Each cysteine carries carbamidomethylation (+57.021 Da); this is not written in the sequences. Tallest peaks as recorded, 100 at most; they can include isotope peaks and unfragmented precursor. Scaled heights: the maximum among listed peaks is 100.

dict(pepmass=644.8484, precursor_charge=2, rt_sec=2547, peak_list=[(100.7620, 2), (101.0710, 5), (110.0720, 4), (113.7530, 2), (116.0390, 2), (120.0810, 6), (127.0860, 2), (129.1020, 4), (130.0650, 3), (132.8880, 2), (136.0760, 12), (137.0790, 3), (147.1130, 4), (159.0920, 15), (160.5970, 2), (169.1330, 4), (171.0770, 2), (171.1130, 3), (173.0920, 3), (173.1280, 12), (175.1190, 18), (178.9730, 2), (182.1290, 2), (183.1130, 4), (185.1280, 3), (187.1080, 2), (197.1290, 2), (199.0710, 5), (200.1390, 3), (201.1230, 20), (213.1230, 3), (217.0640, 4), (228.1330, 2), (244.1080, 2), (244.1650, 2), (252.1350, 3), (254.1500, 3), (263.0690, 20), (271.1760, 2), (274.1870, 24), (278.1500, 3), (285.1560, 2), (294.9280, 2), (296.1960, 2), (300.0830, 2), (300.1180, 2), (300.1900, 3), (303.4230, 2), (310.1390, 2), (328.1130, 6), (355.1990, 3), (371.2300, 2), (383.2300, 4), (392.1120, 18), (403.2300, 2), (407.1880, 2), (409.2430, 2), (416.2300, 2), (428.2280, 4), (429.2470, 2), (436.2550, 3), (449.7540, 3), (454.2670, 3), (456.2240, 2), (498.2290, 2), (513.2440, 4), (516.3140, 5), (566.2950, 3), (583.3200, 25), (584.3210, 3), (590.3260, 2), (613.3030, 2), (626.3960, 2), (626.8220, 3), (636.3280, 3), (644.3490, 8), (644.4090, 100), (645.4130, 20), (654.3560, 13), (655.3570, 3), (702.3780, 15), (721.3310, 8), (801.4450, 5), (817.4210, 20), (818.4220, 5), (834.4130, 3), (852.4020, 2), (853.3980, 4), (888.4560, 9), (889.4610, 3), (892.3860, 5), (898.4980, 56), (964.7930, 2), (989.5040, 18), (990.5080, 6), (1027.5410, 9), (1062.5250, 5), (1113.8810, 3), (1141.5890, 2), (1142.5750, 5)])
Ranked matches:
* SLVTAYAPPDVR | firm
PTMs: none
Formula: C58H93N15O18
Calculated mass: 1287.6823 Da
Precursor mass error: -0.0 ppm
Share of listed intensity explained: 32%
Cleavages seen: 8 of 11
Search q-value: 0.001
Organism: Mycobacterium tuberculosis
Neutral mass: 1287.682 Da
Order not shown by the fragments: S1-L2, P8-D10
Matched peaks:
  175.1190 y1
  274.1870 y2
  583.3200 y5
  654.3560 y6
  817.4210 y7
  888.4560 y8
  989.5040 y9
  201.1230 b2
  300.1900 b3
  566.2950 y5-NH3
  183.1130 b2-H2O
  383.2300 b4-H2O
  454.2670 b5-H2O
  173.1280 a2
  636.3280 p-NH3++
  310.1390 internal PPD
  136.0760 imm Y
  137.0790 imm Y 13C
  584.3210 y5 13C
  655.3570 y6 13C
  818.4220 y7 13C
  889.4610 y8 13C
  990.5080 y9 13C

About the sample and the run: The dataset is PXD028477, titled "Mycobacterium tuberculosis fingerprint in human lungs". The study covers Homo sapiens and Mycobacterium tuberculosis H37Rv. Sample details: material: exhaled breath condensate; extract: total protein, trypsin digest. Cleaved with trypsin. Data acquired on Q Exactive HF-X.